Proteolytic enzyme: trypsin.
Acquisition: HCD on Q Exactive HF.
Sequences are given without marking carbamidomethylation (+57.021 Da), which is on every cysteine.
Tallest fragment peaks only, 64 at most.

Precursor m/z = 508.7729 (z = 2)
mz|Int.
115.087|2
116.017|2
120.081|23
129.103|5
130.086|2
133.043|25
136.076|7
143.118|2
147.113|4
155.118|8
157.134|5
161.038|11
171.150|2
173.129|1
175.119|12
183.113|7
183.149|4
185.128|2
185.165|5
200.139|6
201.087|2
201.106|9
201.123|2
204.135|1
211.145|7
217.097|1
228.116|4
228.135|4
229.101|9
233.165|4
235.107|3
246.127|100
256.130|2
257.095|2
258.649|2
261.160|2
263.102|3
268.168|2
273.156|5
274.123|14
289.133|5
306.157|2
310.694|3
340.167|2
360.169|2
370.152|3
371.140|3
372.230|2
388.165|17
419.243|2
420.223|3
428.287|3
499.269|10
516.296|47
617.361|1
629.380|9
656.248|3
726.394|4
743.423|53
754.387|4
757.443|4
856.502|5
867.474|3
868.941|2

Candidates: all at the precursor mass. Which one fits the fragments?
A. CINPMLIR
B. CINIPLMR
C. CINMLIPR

B: CINIPLMR. Ion types: b and y; matched: 6 for A, 10 for B and 6 for C.

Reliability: 99%
Peaks accounted for:
  133.043 a1
  175.119 y1
  183.149 int. IP-CO
  200.139 int. IN-CO
  211.145 int. IP
  228.135 int. IN
  246.127 a2
  258.649 y4++
  274.123 b2
  289.133 y2-NH3
  306.157 y2
  360.169 a3
  370.152 b3-H2O
  371.140 b3-NH3
  388.165 b3
  419.243 y3
  499.269 y4-NH3
  516.296 y4
  629.380 y5
  726.394 y6-NH3
  743.423 y6
  856.502 y7